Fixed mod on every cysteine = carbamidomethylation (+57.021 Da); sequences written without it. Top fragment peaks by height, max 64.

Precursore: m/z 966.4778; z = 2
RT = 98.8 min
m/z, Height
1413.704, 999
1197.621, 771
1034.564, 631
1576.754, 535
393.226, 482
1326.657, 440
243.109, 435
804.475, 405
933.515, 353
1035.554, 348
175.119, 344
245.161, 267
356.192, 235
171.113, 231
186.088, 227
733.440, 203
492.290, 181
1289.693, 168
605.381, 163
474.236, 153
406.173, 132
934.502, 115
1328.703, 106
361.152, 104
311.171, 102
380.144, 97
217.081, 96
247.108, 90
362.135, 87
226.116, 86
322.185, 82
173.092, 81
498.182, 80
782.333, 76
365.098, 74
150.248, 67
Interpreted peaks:
175.119 y1 +R
322.185 y2 +F
393.226 y3 +A
492.290 y4 +V
605.381 y5 +L
733.440 y6 +Q
804.475 y7 +A
933.515 y8 +E
1034.564 y9 +T
1197.621 y10 +Y
1326.657 y11 +E
1413.704 y12 +S
1576.754 y13 +Y
171.113 b2 +IG
356.192 b4 +GQ
186.088 int(GQ)
217.081 int(SE)
243.109 int(GGQ)
362.135 int(YSE-H2O)
380.144 int(YSE)
406.173 int(GGQY)
Hits:
1. IGGQYSEYTEAQLVAFR	secure
Calculated mass: 1930.9425 Da; Precursor mass error: -0.7 ppm; Intensity explained: 79%; Bonds covered: 14 of 16; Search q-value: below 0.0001; Protein match: Cytochrome c4 (Rmet_3284, Q1LI70); Neutral mass: 1930.941 Da; Order not fixed by the main ion series: I1-G2, G3-Q4

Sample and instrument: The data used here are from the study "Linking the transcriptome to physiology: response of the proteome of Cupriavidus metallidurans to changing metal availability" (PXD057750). Organism(s): Cupriavidus metallidurans CH34. Recorded for this sample: medium: Tris-buffered mineral salt medium with sodium gluconate. Peptides were generated by digestion with trypsin. MS/MS on Orbitrap Exploris 480, fragmentation by HCD.